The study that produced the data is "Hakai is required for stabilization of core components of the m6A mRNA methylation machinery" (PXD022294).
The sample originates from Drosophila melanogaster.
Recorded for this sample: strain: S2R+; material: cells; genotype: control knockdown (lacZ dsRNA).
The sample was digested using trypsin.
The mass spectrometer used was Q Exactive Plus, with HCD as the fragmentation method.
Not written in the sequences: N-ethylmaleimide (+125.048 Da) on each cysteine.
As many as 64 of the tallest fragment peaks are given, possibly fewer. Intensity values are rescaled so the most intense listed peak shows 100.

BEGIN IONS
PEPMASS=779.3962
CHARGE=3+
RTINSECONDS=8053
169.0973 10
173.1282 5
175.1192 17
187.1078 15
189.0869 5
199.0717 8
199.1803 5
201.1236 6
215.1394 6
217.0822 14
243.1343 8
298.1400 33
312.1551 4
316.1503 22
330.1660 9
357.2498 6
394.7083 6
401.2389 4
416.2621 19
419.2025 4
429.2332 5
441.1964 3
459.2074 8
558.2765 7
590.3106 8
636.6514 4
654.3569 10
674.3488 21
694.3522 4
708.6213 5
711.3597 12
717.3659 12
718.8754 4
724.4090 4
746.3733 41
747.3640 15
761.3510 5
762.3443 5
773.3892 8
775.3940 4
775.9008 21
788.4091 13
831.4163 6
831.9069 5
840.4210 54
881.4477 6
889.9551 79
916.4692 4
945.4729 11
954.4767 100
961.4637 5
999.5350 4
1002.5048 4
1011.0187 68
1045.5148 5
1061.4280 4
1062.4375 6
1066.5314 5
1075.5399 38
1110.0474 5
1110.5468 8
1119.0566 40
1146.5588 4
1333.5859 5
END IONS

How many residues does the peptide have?
19 residues long.

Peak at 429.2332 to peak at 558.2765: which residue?
Gap of 129.0433 observed, consistent with residue mass 129.0426 for glutamate (E).

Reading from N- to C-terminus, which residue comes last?
Arginine, i.e. R.

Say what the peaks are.
175.1192 y1, 416.2621 y3, 694.3522 y5, 1066.5314 y8, 590.3106 y9(2+), 654.3569 y10(2+), 718.8754 y11(2+), 775.9008 y12(2+), 840.4210 y13(2+), 889.9551 y14(2+), 954.4767 y15(2+), 1011.0187 y16(2+), 674.3488 y16(3+), 1075.5399 y17(2+), 717.3659 y17(3+), 1119.0566 y18(2+), 746.3733 y18(3+), 187.1078 b2, 316.1503 b3, 429.2332 b4, 558.2765 b5, 831.4163 y13-H2O(2+), 831.9069 y13-NH3(2+), 881.4477 y14-NH3(2+), 945.4729 y15-H2O(2+), 1002.5048 y16-NH3(2+), 1110.0474 y18-H2O(2+), 1110.5468 y18-NH3(2+), 169.0973 b2-H2O, 298.1400 b3-H2O, 401.2389 a4, 773.3892 p-H2O(3+), 189.0869 internal-SE-CO, 199.0717 internal-SE-H2O, 215.1394 internal-EL-CO, 217.0822 internal-SE, 243.1343 internal-EL, 312.1551 internal-SEL-H2O, 330.1660 internal-SEL, 459.2074 internal-SELE

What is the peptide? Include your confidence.
  VSELEVENEKLRSEYDQLR [99%]